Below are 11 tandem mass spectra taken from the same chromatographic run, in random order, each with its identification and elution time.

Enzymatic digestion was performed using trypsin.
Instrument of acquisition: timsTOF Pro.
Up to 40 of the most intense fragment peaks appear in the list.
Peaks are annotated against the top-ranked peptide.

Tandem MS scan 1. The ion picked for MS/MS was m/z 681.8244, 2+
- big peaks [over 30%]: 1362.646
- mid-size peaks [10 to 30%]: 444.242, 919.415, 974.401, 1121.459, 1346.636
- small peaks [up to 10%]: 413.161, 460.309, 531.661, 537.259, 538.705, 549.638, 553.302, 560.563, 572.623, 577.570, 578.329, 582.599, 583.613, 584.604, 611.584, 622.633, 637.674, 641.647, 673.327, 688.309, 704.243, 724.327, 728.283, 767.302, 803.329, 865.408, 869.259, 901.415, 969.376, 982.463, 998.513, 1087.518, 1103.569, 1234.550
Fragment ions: y4 (444.242), y6 (688.309), y7 (803.329), y9 (974.401), y10 (1121.459), y11 (1234.550), b8 (919.415), b10 (1087.518), b8-H2O (901.415), parent-NH3++ (673.327), parent (1362.646), int. EDPA (413.161)
Peptide: KLFGNDEDPAEK
Assignment confidence: confident, 99%
RT: 22.9 min

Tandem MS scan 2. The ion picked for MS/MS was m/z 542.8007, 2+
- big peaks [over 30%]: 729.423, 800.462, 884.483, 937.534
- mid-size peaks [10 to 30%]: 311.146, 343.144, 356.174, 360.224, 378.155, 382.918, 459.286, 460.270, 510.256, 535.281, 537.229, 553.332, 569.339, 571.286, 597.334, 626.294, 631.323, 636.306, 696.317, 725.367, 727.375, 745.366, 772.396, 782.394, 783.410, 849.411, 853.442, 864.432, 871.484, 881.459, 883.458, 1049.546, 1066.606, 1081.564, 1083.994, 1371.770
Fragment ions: y4 (360.224), y5 (459.286), y8 (729.423), y9 (800.462), y10 (937.534), b3 (356.174), b6 (626.294), b7 (725.367), b8 (782.394), b9 (881.459), b9-NH3 (864.432)
Peptide: FHAGVNVGVGK
Assignment confidence: confident, 99%
RT: 24.0 min

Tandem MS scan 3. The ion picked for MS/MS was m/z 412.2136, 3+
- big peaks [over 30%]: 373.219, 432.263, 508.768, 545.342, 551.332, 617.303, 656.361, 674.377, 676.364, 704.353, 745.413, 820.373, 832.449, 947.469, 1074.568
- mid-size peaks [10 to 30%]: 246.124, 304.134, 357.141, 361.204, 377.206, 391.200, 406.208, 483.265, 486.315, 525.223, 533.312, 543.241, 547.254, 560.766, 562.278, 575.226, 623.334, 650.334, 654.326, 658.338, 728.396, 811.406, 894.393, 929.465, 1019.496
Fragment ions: y3 (432.263), y4 (545.342), y5 (674.377), y6 (745.413), y6++ (373.219), y7 (832.449), y8 (947.469), y5-H2O (656.361), y6-NH3 (728.396), y8-H2O (929.465), b6-H2O (543.241), parent-H2O+++ (406.208)
Peptide: SVTDSAEIERK
Assignment confidence: confident, 99%
RT: 12.9 min

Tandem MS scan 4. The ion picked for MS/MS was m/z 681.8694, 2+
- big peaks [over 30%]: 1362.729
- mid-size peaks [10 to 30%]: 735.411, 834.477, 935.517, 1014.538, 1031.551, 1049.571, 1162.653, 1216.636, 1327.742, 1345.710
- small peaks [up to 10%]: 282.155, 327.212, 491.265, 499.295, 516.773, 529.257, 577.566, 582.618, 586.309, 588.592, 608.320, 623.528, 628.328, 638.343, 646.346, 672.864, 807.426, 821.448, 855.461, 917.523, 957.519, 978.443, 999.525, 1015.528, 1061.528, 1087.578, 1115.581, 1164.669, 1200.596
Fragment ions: y6 (735.411), y7 (834.477), y8 (935.517), y9 (1049.571), y10 (1162.653), y11++ (646.346), b5 (529.257), b6 (628.328), b8 (855.461), b10 (1115.581), b11 (1216.636), y8-H2O (917.523), y9-H2O (1031.551), y9-NH3++ (516.773), a10 (1087.578), parent-H2O++ (672.864), parent (1362.729), int. VAR (327.212)
Peptide: AELNTVARPYTK
Assignment confidence: confident, 99%
RT: 22.9 min

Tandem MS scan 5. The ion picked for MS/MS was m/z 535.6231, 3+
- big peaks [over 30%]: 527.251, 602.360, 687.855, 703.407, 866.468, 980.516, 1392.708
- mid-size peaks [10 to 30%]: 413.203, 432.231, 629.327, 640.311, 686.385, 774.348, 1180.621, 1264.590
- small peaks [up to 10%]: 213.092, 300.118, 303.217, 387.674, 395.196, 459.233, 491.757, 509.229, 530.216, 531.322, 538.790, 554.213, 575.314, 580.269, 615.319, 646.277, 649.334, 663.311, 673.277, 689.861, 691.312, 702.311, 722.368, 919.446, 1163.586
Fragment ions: y2 (303.217), y4 (531.322), y5 (602.360), y6 (703.407), y7 (866.468), y8 (980.516), y10 (1180.621), y12 (1392.708), y6-NH3 (686.385), y9-NH3++ (538.790), y10-NH3 (1163.586), y12-H2O++ (687.855), b7-NH3 (722.368), int. PDS (300.118), int. LPDS (413.203)
Peptide: VLPDSINYTAVERK
Assignment confidence: confident, 99%
RT: 43.2 min

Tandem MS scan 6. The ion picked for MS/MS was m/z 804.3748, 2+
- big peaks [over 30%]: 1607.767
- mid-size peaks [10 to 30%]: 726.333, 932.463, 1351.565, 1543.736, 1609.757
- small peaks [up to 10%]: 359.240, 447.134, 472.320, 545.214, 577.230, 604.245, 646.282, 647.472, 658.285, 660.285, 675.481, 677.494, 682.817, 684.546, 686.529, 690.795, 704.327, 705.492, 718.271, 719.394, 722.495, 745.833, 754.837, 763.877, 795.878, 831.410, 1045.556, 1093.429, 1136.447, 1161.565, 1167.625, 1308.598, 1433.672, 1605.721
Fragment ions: y3 (359.240), y4 (472.320), y7 (831.410), y8 (932.463), y9 (1045.556), y12++ (682.817), y13++ (726.333), y14++ (754.837), b11 (1136.447), b14 (1433.672), y14-H2O++ (745.833), b7-H2O (658.285), parent-NH3++ (795.878)
Peptide: VGSGM[+15.9949]DITDEDIIAR
Assignment confidence: confident, 99%
RT: 48.4 min

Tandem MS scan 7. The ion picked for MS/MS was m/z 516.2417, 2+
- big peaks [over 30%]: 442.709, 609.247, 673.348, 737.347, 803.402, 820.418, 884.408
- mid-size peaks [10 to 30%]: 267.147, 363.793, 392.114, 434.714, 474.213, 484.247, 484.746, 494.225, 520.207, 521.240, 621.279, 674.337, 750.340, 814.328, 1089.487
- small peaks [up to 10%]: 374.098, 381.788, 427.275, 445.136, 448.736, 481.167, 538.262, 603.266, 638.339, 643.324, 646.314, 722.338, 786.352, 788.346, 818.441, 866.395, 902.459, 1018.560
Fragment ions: y4 (494.225), y5 (609.247), y6 (737.347), y7 (884.408), y7++ (442.709), b4 (538.262), b6 (814.328), y6-CH4SO (673.348), y7-CH4SO (820.418), y7-H2O (866.395), b4-NH3 (521.240), b6-CH4SO (750.340), a2 (267.147), parent-CH4SO++ (484.247)
Peptide: FFKDM[+15.9949]EAK
Assignment confidence: confident, 99%
RT: 9.4 min

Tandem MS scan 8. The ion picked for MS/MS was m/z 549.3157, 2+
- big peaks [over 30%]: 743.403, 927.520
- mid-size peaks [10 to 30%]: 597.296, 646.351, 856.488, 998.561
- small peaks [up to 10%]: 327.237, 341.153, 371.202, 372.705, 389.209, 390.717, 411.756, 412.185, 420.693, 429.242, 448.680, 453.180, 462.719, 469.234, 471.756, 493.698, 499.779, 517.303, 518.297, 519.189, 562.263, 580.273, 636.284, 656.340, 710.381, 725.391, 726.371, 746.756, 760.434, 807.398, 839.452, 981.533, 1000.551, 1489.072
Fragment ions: y5 (517.303), y6 (646.351), y7 (743.403), y8 (856.488), y9 (927.520), y10 (998.561), y10++ (499.779), y7-H2O (725.391), y7-NH3 (726.371), y10-NH3 (981.533), int. NAGK (371.202), int. PENA (412.185), int. PENAGK (597.296)
Peptide: VAALPENAGKK
Assignment confidence: confident, 99%
RT: 9.8 min

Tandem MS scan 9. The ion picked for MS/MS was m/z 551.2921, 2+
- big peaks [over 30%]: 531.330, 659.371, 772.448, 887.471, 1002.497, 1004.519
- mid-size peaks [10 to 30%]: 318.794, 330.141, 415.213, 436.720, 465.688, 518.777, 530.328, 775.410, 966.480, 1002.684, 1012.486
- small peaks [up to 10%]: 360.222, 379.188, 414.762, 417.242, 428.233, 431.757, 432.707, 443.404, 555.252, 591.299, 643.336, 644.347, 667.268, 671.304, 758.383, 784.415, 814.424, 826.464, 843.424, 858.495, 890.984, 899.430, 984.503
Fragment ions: y3 (417.242), y4 (530.328), y5 (659.371), y6 (772.448), y7 (887.471), y8 (1002.497), y8-H2O (984.503)
Peptide: VDDIELELR
Assignment confidence: confident, 99%
RT: 52.7 min

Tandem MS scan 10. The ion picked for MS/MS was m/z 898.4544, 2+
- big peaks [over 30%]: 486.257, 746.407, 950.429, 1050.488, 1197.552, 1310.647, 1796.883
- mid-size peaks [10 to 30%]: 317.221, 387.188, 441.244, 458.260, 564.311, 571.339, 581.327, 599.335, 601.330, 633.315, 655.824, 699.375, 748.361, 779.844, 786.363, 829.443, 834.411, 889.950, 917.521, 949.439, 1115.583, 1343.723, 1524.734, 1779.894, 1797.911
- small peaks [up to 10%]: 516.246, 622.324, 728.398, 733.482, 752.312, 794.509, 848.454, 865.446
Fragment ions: y3 (317.221), y8 (834.411), y9 (949.439), y10 (1050.488), y11 (1197.552), y12 (1310.647), y12++ (655.824), y14 (1524.734), b4 (387.188), b5 (486.257), b6 (599.335), b7 (746.407), b6-H2O (581.327), b7-H2O (728.398), b8-H2O (829.443), a5 (458.260), a6 (571.339), parent-NH3++ (889.950)
Peptide: TGIDVLFTDSTEAEAVK
Assignment confidence: confident, 99%
RT: 73.2 min

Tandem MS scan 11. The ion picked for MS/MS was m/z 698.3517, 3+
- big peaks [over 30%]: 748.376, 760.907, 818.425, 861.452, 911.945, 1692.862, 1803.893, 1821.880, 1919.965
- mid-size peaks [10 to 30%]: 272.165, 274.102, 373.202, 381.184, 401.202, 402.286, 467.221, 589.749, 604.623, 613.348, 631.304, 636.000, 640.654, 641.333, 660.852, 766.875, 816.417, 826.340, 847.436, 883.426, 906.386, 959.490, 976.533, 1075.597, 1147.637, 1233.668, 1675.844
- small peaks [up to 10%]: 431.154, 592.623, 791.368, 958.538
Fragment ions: y3 (402.286), y6 (748.376), y7 (861.452), y9 (1075.597), y11 (1233.668), y12++ (660.852), y14++ (760.907), y15++ (818.425), y16 (1692.862), y17 (1821.880), b3 (272.165), b4 (401.202), y16-NH3 (1675.844), y17-H2O (1803.893), int. GDT (274.102)
Peptide: ATVEGDTVSSATILC[+57.0215]ADRKV
Assignment confidence: confident, 99%
RT: 50.3 min